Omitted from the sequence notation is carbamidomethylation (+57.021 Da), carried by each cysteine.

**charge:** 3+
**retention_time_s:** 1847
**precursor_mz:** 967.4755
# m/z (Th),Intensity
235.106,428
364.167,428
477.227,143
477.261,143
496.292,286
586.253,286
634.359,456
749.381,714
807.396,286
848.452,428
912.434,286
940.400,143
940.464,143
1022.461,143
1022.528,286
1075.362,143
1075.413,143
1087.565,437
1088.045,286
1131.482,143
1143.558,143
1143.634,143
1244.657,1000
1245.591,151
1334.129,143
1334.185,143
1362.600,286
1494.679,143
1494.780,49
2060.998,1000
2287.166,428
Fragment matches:
| m/z | ion |
|---|---|
| 235.106 | b2 |
| 496.292 | int PWLV |
| 634.359 | y6 |
| 749.381 | y7 |
| 848.452 | y8 |
| 1087.565 | y20^2+ |
| 1143.558 | b10-H2O |
| 1244.657 | y11 |
| 1494.780 | y13 |
| 2060.998 | y19 |
| 2287.166 | y21 |
Leading candidate: YAESYLIPSHTSGSYPWLVDTSAISR
Certainty: 0.90
Precursor mass error: +0.6 ppm
Bonds covered: 9 of 25
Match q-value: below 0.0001
Precursor neutral mass: 2899.405 Da

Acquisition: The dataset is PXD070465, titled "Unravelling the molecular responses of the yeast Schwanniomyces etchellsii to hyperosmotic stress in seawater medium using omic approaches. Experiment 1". The sample: organism: Schwanniomyces etchellsii; strain: CECT 11406; material: yeast cells. Proteins were subjected to digestion with trypsin. MS/MS acquired on TripleTOF 6600+.